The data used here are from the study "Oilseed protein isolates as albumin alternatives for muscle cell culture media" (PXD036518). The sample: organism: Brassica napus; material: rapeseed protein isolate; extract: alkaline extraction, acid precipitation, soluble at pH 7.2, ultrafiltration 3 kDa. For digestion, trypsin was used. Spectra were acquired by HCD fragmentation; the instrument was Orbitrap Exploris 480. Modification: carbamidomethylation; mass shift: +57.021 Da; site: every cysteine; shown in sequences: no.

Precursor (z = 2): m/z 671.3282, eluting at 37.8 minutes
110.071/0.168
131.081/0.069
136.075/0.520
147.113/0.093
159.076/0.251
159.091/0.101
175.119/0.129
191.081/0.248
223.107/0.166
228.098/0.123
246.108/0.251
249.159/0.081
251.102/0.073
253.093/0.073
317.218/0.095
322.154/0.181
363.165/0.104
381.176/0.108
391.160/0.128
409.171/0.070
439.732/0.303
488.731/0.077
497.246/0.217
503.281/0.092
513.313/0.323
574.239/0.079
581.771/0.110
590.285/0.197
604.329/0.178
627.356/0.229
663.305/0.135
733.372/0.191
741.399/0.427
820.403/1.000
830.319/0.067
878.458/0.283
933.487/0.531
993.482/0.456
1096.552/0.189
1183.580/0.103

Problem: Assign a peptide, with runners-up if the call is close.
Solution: TGSYLSETGEAVK (very high)

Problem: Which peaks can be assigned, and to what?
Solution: 820.403 y8, 933.487 y9, 136.075 imm(Y), 246.108 b3, 159.076 b2, 733.372 y7, 1096.552 y10, 604.329 y6, 223.107 SY-CO internal, 391.160 b4-H2O, 228.098 b3-H2O, 381.176 a4, 1183.580 y11, 317.218 y3, 147.113 y1, 503.281 y5, 251.102 SY internal, 409.171 b4, 131.081 a2

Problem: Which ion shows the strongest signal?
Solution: The annotation at m/z 820.403 is y8, which stands for the last 8 residues (SETGEAVK), charge 1+.

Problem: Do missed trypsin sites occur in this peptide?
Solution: No, none.

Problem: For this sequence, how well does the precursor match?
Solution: Computed m/z 671.3303, giving -3.1 ppm error.